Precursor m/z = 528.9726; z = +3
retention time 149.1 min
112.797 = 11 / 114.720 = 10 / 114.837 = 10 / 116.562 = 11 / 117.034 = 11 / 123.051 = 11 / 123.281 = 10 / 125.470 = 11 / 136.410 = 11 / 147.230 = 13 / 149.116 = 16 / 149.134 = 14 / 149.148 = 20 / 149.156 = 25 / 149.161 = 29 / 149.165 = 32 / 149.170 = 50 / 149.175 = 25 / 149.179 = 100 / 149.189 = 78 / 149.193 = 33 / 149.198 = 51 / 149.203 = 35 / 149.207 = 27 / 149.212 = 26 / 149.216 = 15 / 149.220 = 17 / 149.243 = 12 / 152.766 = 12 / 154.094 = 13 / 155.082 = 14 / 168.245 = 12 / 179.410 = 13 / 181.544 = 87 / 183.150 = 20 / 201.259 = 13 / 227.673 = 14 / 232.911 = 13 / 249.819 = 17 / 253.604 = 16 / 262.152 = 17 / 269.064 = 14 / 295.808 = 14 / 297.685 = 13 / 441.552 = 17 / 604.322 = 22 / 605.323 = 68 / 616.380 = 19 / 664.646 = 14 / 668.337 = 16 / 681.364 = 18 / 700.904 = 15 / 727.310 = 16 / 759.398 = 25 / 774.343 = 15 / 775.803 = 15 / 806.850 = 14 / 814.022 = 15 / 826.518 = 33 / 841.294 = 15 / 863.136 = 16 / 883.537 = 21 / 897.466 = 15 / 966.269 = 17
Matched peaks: 262.152 y2 +SR | 616.380 y5 +QLL | 826.518 y7 +PL | 883.537 y8 +G | 605.323 b4 | 759.398 b6 +PG
Interpretation: (tmtpro)-AGGDPGPLQLLSR
Assignment confidence: good, 90%
Modifications: a TMTpro tag on the N-terminus; Calculated mass: 1583.8956 Da; Mass error: +0.2 ppm; Share of listed intensity explained: 13%; Backbone bonds with an ion: 5 of 12; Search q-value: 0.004; Protein: E3 ubiquitin-protein ligase MIB2 (Mib2, Q8R516); Taxon: Mus musculus; Measured neutral mass: 1583.896 Da

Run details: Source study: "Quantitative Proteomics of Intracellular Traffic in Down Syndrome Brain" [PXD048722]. Species sampled: Mus musculus. The study asks whether chronic fluoxetine treatment in young adulthood changes the synaptic proteome of the cerebral cortex in the Ts65Dn Down syndrome mouse model compared with euploid littermates. Male trisomic and euploid mice received fluoxetine or water from 28 to 88 days of age (4 per group), and synaptic fractions were compared by multiplexed quantitative proteomics. Experimental condition: strain: Ts65Dn x B6C3F1 offspring; material: cerebral cortex synaptic fraction; extract: Triton-insoluble synaptic fraction. Digestion protease: trypsin. Acquisition was done on Orbitrap Fusion.